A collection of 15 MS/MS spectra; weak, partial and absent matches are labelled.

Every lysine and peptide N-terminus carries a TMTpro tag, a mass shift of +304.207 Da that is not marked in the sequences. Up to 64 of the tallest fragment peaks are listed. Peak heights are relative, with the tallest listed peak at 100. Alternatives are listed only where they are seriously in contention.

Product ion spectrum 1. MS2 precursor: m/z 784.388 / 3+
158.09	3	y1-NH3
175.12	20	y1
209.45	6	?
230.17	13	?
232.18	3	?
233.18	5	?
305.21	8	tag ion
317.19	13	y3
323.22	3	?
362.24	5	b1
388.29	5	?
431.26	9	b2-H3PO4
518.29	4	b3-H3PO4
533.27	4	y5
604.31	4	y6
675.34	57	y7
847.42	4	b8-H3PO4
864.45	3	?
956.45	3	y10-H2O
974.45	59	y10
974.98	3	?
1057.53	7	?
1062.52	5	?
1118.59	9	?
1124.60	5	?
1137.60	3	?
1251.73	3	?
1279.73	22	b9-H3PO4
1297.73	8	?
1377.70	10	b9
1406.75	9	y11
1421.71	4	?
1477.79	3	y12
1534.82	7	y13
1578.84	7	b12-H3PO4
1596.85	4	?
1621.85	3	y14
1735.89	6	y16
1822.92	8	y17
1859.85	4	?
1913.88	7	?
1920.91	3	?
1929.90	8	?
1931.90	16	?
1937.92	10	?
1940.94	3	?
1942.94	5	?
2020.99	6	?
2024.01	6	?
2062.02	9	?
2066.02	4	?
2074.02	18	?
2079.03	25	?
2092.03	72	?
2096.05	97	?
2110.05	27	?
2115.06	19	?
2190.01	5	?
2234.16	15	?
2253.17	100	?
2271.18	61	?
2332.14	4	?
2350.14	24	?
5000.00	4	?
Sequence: GS[Phospho]SGGSGAKPSDAASEAAR [highly likely]; GSS[Phospho]GGSGAKPSDAASEAAR [less likely]
Localization is not certain.
Molecular formula: C80[13C]14H158N25[15N]4O38P
Backbone bonds with an ion: 13 of 18
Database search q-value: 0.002
Protein match: Eukaryotic translation initiation factor 4 gamma 1 (EIF4G1, Q04637)
Residues whose order the peaks leave open: P10-D12, S15-E16

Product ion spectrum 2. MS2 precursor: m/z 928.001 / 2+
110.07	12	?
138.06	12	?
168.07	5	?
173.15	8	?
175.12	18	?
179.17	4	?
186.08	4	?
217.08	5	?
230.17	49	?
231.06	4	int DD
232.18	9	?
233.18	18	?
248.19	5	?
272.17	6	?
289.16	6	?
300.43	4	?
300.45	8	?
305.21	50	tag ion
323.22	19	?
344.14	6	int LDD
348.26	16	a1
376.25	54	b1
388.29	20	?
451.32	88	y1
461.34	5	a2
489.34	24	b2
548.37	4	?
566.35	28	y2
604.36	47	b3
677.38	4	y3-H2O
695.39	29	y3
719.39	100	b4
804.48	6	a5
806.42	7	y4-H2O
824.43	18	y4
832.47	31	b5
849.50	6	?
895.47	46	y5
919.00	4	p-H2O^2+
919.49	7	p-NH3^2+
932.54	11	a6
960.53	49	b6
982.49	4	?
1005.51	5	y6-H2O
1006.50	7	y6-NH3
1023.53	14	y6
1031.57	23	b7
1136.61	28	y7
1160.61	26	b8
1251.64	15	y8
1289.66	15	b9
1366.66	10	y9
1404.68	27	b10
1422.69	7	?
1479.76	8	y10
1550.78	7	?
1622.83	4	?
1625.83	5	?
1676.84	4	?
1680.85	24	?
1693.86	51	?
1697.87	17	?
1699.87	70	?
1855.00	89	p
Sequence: ALDDLQAEEDK [almost certain]
Molecular formula: C67[13C]14H133N15[15N]4O29
Backbone bonds with an ion: 10 of 10
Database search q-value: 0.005
Residues whose order the peaks leave open: none

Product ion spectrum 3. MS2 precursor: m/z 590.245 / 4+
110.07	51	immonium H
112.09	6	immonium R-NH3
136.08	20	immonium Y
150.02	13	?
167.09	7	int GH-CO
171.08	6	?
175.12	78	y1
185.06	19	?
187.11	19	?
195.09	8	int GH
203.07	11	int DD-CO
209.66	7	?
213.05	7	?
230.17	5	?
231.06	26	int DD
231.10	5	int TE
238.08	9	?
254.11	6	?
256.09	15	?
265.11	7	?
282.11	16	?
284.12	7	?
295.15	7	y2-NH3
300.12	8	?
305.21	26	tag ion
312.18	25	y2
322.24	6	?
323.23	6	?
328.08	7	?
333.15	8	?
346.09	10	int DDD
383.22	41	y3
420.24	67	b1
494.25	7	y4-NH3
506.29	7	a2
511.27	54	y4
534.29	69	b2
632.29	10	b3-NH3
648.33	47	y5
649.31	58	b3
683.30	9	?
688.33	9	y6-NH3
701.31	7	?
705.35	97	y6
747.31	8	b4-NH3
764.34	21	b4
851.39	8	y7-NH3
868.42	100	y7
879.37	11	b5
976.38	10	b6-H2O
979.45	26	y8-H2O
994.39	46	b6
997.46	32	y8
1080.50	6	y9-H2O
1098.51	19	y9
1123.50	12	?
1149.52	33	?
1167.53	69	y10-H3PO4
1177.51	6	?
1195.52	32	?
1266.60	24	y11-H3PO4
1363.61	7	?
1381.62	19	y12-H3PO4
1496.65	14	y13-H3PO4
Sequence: DNDDDDVS[Phospho]TEYGHQAHR [highly likely]; DNDDDDVST[Phospho]EYGHQAHR [less likely]
Localization is not certain.
Molecular formula: C86[13C]7H138N27[15N]2O41P
Backbone bonds with an ion: 15 of 16
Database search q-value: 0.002
Protein match: Sarcoplasmic reticulum histidine-rich calcium-binding protein (HRC, P23327)
Residues whose order the peaks leave open: V7-S8

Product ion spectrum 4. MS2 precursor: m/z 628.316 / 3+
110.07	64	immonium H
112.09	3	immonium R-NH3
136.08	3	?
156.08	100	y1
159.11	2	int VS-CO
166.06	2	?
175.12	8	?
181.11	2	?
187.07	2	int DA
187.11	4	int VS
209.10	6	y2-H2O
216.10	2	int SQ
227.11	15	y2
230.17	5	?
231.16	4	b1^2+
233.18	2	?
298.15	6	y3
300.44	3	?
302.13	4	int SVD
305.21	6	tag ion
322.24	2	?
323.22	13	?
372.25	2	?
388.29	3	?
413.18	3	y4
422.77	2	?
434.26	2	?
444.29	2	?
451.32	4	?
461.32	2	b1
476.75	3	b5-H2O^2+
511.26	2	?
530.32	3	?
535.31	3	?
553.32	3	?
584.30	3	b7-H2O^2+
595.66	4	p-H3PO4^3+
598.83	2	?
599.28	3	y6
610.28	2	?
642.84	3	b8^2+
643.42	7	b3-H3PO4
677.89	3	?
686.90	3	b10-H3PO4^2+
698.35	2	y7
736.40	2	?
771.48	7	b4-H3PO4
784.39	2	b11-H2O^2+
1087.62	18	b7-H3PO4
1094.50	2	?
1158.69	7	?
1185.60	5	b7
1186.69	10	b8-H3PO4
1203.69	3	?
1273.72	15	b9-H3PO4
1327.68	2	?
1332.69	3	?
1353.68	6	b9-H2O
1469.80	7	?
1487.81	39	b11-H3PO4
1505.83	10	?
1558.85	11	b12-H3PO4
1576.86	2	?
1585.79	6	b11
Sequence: RIS[Phospho]QTSQVSVDAAH [more likely than not]; RISQT[Phospho]SQVSVDAAH [less likely]; RISQTS[Phospho]QVSVDAAH [less likely]
Localization is not certain.
Protein match: Ryanodine receptor 2 (RYR2, Q92736)

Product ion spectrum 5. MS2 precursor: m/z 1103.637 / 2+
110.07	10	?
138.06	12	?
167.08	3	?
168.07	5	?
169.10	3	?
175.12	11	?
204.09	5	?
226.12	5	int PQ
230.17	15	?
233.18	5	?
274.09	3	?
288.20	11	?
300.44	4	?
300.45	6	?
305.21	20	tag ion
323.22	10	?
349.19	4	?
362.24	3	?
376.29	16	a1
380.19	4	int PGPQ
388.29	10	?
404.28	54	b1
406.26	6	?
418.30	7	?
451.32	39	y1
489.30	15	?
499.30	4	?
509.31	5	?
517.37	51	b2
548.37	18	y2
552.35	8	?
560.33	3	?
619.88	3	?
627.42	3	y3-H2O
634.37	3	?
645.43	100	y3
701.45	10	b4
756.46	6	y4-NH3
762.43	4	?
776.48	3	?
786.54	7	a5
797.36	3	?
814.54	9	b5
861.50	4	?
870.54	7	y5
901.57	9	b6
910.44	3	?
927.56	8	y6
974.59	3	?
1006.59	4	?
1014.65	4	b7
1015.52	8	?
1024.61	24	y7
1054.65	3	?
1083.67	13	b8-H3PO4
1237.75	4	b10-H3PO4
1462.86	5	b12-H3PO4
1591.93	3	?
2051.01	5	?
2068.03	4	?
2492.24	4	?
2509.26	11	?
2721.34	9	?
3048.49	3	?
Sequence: VLPSISLS[Phospho]PGPQPPK isolated at M+1 [almost certain]
Molecular formula: C86[13C]14H168N19[15N]4O29P
Backbone bonds with an ion: 12 of 14
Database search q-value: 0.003
Protein match: Cell cycle checkpoint control protein RAD9A (RAD9A, Q99638)
Residues whose order the peaks leave open: P3-S4, P11-Q12

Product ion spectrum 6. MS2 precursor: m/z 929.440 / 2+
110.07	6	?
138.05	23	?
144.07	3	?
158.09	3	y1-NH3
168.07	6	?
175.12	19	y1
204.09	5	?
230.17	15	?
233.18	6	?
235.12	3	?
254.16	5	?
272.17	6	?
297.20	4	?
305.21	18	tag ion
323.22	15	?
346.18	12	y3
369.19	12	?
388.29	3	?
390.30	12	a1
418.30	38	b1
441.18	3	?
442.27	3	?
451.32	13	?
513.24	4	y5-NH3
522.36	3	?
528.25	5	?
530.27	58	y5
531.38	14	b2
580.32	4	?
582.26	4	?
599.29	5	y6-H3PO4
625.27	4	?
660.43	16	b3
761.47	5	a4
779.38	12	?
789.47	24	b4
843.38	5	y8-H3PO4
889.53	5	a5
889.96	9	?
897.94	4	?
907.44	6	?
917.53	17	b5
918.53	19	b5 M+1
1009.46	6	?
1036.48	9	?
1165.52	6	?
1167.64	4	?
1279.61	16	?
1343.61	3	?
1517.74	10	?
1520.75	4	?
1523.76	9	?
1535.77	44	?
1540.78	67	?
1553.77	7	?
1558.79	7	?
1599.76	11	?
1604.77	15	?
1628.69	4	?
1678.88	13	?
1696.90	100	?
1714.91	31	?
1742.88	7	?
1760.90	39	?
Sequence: LLEEQPM[Oxidation]S[Phospho]PSGNR [highly likely]; LLEEQP[Oxidation]MS[Phospho]PSGNR [less likely]
Localization is not certain.
Molecular formula: C68[13C]7H126N19[15N]2O29PS
Backbone bonds with an ion: 8 of 12
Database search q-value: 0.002
Protein match: Xin actin-binding repeat-containing protein 1 (XIRP1, Q702N8)
Residues whose order the peaks leave open: P6-S8, P9-S10, G11-N12

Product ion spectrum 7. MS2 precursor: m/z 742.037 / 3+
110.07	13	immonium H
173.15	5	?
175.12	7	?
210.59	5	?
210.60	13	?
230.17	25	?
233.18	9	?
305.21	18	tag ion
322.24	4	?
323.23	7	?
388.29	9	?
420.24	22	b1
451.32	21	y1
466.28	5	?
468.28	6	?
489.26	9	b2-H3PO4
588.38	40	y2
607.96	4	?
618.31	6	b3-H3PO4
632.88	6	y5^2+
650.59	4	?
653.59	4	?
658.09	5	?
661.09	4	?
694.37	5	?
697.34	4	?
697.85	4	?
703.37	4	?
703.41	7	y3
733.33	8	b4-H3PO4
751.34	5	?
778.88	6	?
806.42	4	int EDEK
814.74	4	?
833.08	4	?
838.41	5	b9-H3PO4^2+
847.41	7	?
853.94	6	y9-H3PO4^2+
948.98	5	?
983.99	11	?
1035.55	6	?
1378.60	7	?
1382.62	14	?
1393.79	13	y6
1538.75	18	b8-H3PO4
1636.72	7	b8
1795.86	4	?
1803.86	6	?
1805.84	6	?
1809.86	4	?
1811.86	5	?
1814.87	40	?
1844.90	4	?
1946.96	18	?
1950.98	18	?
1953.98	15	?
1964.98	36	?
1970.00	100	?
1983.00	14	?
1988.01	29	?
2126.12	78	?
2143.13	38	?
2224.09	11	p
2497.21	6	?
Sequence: DS[Phospho]EDEKEDHK [almost certain]
Molecular formula: C72[13C]21H150N17[15N]6O36P
Backbone bonds with an ion: 6 of 9
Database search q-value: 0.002
Protein match: Nuclear ubiquitous casein and cyclin-dependent kinase substrate 1 (NUCKS1, Q9H1E3)
Residues whose order the peaks leave open: S2-D4, K6-E7

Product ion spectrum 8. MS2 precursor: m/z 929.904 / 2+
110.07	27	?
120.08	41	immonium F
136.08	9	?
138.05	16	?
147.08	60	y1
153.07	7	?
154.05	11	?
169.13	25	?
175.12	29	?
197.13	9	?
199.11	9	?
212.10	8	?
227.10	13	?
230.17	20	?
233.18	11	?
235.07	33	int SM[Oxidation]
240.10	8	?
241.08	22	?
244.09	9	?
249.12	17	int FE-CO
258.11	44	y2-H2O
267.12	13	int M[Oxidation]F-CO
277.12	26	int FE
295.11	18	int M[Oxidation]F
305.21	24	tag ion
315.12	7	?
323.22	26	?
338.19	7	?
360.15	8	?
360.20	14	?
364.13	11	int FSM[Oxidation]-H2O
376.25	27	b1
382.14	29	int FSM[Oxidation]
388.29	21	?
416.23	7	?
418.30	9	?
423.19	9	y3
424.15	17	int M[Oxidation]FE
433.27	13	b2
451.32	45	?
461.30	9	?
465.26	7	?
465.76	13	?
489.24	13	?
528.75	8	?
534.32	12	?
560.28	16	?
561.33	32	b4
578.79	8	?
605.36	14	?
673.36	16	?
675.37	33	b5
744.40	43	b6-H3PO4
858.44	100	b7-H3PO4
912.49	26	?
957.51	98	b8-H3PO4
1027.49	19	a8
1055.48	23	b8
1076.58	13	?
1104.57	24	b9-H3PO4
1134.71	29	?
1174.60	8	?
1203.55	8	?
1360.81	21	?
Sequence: AGGANS[Phospho]NVFSM[Oxidation]FEQ [almost certain]
Molecular formula: C70[13C]7H117N18[15N]2O29PS
Backbone bonds with an ion: 7 of 13
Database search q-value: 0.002
Protein match: Myosin regulatory light chain 2, ventricular/cardiac muscle isoform (MYL2, P10916)
Residues whose order the peaks leave open: G3-A4, S6-V8, F9-M11, F12-E13

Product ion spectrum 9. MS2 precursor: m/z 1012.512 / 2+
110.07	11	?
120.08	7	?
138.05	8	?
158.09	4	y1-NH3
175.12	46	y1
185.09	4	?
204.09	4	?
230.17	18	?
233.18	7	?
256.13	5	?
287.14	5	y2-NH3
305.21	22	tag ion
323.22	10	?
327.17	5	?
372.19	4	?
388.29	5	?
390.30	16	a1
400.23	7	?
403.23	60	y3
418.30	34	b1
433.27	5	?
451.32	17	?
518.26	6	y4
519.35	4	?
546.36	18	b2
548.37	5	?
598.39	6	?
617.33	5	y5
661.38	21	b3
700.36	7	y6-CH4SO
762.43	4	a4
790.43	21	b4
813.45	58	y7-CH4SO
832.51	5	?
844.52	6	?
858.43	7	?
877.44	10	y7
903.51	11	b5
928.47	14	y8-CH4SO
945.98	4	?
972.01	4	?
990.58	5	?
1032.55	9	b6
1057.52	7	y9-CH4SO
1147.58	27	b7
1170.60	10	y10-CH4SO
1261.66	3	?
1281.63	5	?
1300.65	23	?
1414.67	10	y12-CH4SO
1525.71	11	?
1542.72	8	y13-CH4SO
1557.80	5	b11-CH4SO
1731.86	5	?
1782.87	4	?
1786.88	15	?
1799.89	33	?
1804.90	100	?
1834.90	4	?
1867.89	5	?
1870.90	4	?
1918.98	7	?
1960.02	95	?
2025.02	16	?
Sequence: LQN[Deamidated]EIEDLM[Oxidation]VDVER [almost certain]
Molecular formula: C79[13C]7H143N19[15N]2O32S
Backbone bonds with an ion: 11 of 13
Residues whose order the peaks leave open: L8-M9, V12-E13

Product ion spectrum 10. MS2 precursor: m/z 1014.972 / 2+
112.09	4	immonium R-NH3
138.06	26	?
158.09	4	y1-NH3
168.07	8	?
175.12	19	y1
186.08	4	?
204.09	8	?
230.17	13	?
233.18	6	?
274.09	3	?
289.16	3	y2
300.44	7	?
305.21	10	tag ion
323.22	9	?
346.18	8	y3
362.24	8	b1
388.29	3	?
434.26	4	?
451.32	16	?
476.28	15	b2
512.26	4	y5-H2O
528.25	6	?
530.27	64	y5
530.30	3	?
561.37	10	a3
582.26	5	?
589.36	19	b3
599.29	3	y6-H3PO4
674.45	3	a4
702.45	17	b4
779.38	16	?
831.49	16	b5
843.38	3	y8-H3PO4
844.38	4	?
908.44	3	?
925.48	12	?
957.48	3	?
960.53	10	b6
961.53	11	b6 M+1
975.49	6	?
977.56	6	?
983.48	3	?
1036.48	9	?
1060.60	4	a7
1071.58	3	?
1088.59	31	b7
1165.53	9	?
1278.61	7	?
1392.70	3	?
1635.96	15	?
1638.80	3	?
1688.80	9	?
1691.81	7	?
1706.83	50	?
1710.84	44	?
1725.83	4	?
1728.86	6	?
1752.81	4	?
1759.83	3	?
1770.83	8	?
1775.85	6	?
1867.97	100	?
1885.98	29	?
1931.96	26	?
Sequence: GNLLEEQPM[Oxidation]S[Phospho]PSGNR [highly likely]; GNLLEEQP[Oxidation]MS[Phospho]PSGNR [less likely]
Localization is not certain.
Molecular formula: C74[13C]7H135N22[15N]2O32PS
Backbone bonds with an ion: 11 of 14
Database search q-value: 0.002
Protein match: Xin actin-binding repeat-containing protein 1 (XIRP1, Q702N8)
Residues whose order the peaks leave open: P8-S10, P11-S12

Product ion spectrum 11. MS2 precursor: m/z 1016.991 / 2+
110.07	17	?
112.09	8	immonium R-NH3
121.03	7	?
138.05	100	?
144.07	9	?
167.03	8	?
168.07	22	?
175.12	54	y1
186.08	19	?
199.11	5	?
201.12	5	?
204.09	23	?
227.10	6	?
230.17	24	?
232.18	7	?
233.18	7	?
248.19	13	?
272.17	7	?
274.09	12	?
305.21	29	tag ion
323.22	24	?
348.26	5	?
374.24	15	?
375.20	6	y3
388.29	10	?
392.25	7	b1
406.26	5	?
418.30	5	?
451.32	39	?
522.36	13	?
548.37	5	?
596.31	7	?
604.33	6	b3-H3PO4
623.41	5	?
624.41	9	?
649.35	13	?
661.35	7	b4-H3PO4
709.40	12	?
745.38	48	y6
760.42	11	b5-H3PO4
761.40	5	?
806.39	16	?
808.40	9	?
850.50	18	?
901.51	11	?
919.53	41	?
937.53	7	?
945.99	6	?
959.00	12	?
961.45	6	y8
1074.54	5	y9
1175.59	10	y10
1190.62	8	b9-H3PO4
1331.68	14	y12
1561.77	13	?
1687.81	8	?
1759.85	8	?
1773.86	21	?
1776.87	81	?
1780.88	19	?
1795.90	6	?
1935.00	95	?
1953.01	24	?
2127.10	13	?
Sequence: ST[Phospho]Q[Deamidated]GVTLTDLQEAER [highly likely]
Molecular formula: C75[13C]7H139N20[15N]2O35P
Backbone bonds with an ion: 8 of 14
Protein match: Protein phosphatase 1 regulatory subunit 12B (PPP1R12B, O60237)
Residues whose order the peaks leave open: T2-Q3, G4-V5, T8-D9, L10-E12, A13-E14

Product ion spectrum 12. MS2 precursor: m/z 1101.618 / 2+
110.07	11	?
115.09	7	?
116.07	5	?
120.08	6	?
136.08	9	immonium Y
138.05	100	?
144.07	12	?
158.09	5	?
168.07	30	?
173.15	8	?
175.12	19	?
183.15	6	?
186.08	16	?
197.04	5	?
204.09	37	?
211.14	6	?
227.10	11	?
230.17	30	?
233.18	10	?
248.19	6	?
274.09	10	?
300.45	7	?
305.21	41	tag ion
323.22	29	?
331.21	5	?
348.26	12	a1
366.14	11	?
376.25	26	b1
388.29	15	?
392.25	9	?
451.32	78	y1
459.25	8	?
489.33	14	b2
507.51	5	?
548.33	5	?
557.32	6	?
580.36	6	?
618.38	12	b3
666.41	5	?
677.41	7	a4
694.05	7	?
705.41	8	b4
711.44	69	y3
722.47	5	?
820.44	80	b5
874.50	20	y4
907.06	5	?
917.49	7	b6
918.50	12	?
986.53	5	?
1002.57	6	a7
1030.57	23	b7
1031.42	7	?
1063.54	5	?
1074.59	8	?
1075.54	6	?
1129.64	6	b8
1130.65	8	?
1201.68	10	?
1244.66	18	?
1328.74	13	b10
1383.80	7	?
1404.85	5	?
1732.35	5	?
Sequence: ALESDPIVAQYPYK [almost certain]
Molecular formula: C90[13C]14H162N18[15N]4O29
Backbone bonds with an ion: 11 of 13
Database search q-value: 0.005
Protein match: Titin (TTN, Q8WZ42)
Residues whose order the peaks leave open: A9-Q10, P12-Y13

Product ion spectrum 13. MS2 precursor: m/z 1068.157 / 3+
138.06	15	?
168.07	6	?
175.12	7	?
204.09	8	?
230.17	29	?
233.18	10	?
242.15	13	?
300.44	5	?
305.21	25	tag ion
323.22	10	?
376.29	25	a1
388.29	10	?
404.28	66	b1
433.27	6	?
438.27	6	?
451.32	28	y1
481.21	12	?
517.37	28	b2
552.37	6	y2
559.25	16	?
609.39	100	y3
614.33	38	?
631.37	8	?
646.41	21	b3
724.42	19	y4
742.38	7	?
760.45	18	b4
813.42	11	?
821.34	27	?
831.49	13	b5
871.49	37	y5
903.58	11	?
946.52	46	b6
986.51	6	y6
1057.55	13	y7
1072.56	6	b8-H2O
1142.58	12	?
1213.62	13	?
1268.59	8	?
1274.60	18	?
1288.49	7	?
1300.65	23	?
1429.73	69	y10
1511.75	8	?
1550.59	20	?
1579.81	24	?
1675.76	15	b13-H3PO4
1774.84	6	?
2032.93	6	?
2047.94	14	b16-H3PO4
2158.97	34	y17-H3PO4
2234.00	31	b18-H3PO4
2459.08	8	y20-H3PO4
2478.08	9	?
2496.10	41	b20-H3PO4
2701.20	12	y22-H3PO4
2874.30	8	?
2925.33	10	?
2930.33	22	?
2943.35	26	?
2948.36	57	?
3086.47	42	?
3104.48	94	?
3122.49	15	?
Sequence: VIENADGSEEET[Phospho]DTRDADFN[Deamidated]GTK [highly likely]
Molecular formula: C117[13C]14H207N30[15N]4O56P
Backbone bonds with an ion: 14 of 22
Protein match: Myosin-11 (MYH11, P35749)
Residues whose order the peaks leave open: G7-D13, T14-D16

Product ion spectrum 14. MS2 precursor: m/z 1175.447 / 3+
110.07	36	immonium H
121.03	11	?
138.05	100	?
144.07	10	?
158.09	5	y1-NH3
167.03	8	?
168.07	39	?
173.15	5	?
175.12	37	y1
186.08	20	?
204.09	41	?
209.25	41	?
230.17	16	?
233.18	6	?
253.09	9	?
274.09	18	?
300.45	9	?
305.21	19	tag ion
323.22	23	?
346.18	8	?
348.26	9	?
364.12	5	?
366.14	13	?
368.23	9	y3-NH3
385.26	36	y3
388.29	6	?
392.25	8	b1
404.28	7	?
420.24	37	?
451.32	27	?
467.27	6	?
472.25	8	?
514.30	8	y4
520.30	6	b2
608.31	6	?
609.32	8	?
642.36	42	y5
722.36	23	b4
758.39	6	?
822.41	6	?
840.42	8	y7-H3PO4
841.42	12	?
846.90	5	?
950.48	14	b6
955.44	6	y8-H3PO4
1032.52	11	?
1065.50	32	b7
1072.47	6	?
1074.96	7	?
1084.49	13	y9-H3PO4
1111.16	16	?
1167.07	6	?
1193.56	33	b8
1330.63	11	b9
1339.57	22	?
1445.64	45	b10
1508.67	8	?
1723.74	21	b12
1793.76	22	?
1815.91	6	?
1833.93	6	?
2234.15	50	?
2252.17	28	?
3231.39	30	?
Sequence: SQSDLDDQHDYDS[Phospho]VAS[Phospho]DEDT[Phospho]DQEPLR [highly likely]
Molecular formula: C127[13C]7H206N35[15N]2O68P3
Backbone bonds with an ion: 13 of 25
Protein match: ARF GTPase-activating protein GIT1 (GIT1, Q9Y2X7)
Residues whose order the peaks leave open: S3-D4, L5-D6, Y11-D12, S13-D21, P24-L25

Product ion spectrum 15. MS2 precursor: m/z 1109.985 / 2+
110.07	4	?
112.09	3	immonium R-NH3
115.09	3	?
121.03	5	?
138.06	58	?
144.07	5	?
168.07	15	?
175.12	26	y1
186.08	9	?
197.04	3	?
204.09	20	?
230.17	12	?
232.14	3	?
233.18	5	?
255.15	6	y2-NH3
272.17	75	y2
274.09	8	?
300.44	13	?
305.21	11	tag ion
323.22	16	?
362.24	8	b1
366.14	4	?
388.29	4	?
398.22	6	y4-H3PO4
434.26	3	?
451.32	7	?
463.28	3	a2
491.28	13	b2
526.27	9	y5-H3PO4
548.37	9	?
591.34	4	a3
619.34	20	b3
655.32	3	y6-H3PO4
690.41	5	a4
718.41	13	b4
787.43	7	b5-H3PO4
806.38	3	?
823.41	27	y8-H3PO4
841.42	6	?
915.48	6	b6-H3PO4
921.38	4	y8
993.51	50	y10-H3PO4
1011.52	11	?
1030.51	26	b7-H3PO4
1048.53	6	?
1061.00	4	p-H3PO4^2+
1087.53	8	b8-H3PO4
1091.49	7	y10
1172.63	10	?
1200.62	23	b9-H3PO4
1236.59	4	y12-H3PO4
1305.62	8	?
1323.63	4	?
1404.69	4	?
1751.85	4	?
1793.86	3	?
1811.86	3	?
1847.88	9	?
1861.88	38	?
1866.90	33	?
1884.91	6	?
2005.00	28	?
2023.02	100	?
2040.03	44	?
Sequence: GEQVS[Phospho]QN[Deamidated]GLPAEQGS[Phospho]PR [highly likely]
Molecular formula: C79[13C]7H142N24[15N]2O38P2
Backbone bonds with an ion: 8 of 16
Protein match: Spectrin beta chain, non-erythrocytic 1 (SPTBN1, Q01082)
Residues whose order the peaks leave open: S5-N7, G8-L9, P10-S15

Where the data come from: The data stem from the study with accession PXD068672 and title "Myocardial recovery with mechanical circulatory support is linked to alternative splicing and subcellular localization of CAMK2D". Organism: Homo sapiens. The study looks for molecular signatures of myocardial recovery after left ventricular assist device (LVAD) support in heart failure. Paired pre- and post-LVAD left ventricular samples from responders and non-responders, plus non-failing control hearts, were profiled by TMTpro quantitative proteomics and phosphoproteomics. Digestion: trypsin. Recorded on Q Exactive HF-X. Charge deconvolution was applied to those fragments whose charge was readable.